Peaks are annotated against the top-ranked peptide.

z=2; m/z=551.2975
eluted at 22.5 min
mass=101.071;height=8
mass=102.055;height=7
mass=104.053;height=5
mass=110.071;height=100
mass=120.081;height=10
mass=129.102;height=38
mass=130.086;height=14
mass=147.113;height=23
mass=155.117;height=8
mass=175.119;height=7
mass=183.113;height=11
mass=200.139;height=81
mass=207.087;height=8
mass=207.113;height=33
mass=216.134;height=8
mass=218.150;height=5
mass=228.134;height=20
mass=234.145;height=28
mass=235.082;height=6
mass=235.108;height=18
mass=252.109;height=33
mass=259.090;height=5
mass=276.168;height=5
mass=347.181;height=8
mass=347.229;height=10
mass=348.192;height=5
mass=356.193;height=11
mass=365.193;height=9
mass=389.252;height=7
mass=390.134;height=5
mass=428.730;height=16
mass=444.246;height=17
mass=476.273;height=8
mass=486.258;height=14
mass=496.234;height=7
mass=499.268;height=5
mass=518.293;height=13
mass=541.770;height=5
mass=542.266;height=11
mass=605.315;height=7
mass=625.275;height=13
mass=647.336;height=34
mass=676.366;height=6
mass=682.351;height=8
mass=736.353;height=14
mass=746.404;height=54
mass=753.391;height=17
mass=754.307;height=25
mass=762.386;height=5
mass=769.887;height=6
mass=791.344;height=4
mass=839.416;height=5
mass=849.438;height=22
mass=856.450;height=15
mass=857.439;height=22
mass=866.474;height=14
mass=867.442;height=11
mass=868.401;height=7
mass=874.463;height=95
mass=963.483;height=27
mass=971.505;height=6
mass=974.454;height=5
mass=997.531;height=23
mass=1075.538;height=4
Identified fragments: 101.071 is imm Q | 102.055 is imm E | 175.119 is y1+ | 200.139 is a2+ | 228.134 is b2+ | 276.168 is y2+ | 356.193 is b3+ | 365.193 is y6-NH3++ | 389.252 is y3+ | 428.730 is y7-H2O++ | 518.293 is y4+ | 647.336 is y5+ | 746.404 is y6+ | 856.450 is y7-H2O+ | 857.439 is y7-NH3+ | 874.463 is y7+
Proposed sequence: NIQVEELTR, probability 0.85 or NLQVEELTR, probability 0.10
I/L variants: identical fragment masses.
Modifications: none
Precursor mass error: -1.9 ppm
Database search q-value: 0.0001
Protein's organism: Akkermansia muciniphila
Precursor neutral mass: 1100.580 Da
Residues the ladder does not order: N1-I2
Probably co-isolated: HNLMEELSK [z=2] - 147.113 is y1+ | 234.145 is y2+ | 252.109 is b2+ | 347.229 is y3+ | 476.273 is y4+ | 496.234 is b4+ | 605.315 is y5+ | 625.275 is b5+ | 736.353 is y6+ | 849.438 is y7+ | 963.483 is y8+

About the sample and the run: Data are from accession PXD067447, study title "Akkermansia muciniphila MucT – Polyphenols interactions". Material from Akkermansia muciniphila ATCC BAA-835 was analysed. Experimental condition: strain: MucT (ATCC BAA-835); material: cells; medium: basal medium; treatment: vehicle control; time: 12 h. Enzyme used for proteolysis: trypsin. The fragmentation method was HCD, and the measurements were made on Orbitrap Exploris 480.